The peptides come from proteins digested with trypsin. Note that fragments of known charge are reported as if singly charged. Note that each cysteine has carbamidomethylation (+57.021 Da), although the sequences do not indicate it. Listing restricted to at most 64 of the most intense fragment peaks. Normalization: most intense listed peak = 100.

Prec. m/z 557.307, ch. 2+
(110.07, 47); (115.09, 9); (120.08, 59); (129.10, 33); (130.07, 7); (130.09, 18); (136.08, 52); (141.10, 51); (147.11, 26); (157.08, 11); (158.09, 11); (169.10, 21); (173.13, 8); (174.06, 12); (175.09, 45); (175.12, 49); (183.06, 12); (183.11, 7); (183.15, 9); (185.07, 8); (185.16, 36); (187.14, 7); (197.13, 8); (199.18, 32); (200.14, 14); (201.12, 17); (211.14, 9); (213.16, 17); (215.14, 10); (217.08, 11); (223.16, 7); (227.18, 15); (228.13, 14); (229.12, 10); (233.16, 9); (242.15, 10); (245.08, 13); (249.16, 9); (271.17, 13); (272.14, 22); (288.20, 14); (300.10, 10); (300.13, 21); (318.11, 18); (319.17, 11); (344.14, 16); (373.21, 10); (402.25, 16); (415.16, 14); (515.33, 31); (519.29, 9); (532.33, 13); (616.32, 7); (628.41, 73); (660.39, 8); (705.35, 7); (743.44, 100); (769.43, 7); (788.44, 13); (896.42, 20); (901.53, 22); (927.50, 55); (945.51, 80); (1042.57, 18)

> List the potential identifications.
APW[Oxidation]DLLNLR - fairly confident

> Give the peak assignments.
141.10	a2
158.09	y1-NH3
169.10	b2
175.12	y1
288.20	y2
402.25	y3
415.16	int. PW[Oxidation]D
515.33	y4
628.41	y5
743.44	y6
927.50	y7-H2O
945.51	y7
1042.57	y8

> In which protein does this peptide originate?
Tyrosine--tRNA ligase (LOC126913064, A0A2H1V1Y3, Spodoptera frugiperda), residues 82 to 90.

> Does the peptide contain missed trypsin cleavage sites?
It has none.